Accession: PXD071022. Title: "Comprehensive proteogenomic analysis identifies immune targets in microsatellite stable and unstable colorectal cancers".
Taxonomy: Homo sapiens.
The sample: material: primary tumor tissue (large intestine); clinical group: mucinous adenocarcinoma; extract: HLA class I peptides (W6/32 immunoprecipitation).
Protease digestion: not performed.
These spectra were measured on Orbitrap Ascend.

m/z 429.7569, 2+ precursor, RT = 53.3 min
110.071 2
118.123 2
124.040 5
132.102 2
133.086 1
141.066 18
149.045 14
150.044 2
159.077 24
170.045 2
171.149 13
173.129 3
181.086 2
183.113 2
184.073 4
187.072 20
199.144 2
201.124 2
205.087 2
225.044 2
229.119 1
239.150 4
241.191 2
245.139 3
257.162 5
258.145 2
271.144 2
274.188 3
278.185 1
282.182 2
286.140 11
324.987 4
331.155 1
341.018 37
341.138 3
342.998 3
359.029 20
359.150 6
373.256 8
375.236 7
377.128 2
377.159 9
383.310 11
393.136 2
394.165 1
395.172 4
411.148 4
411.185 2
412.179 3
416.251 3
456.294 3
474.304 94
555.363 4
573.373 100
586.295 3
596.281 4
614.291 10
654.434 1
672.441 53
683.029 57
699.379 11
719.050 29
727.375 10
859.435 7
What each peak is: 274.188 y2 +RV; 373.256 y3 +V; 474.304 y4 +T; 573.373 y5 +V; 672.441 y6 +V; 187.072 b2 +GE; 286.140 b3 +V; 257.162 y2-NH3; 456.294 y4-H2O; 555.363 y5-H2O; 278.185 y5-H2O 2+; 654.434 y6-H2O; 159.077 a2; 258.145 a3; 171.149 internal VV-CO; 173.129 internal VT-CO; 183.113 internal VT-H2O; 199.144 internal VV; 201.124 internal VT; 229.119 internal EV
Rank 1: GEVVTVRV
Chance of being right: 99%
Molecular formula: C37H67N11O12; Precursor error: +2.5 ppm; Share of listed intensity explained: 52%; Cleavages seen: 5 of 7; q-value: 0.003